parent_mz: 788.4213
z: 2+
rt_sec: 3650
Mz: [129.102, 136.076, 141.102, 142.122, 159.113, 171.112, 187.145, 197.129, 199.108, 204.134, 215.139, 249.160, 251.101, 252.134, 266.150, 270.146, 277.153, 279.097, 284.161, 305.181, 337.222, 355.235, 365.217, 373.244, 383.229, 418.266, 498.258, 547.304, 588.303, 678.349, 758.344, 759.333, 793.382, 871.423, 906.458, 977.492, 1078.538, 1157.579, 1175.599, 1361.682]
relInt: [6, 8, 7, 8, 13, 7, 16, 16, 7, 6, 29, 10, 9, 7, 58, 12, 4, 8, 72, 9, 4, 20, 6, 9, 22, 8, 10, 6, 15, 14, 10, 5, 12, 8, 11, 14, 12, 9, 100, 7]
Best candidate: LTSVPTALDMELTGK
Confidence in the match: very high, 99%
Modified residues: none
Calculated mass: 1574.8226 Da
Matched intensity: 69%
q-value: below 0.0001
Protein: Trifunctional enzyme subunit alpha, mitochondrial (Mtpalpha, Q9V397)
Residues: 202-216
Neutral mass: 1574.828 Da
Order not fixed by the main ion series: L1-T2, S3-V4, G14-K15
What each peak is: 204.13 -> y2 +GK, 305.18 -> y3 +T, 418.27 -> y4 +L, 547.30 -> y5 +E, 678.35 -> y6 +M, 793.38 -> y7 +D, 906.46 -> y8 +L, 977.49 -> y9 +A, 1078.54 -> y10 +T, 1175.60 -> y11 +P, 588.30 -> y11²⁺, 1361.68 -> y13 +SV, 215.14 -> b2 +LT, 129.10 -> y1-H2O, 1157.58 -> y11-H2O, 197.13 -> b2-H2O, 284.16 -> b3-H2O, 383.23 -> b4-H2O, 187.15 -> a2, 171.11 -> internal PT-CO, 199.11 -> internal PT, 252.13 -> internal PTA-H2O, 270.15 -> internal PTA, 498.26 -> internal PTALD

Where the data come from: The sample was prepared from Drosophila melanogaster. Conditions of this sample: material: flight muscle. Enzyme used for proteolysis: trypsin. Fragmentation by HCD; spectra measured on Q Exactive HF.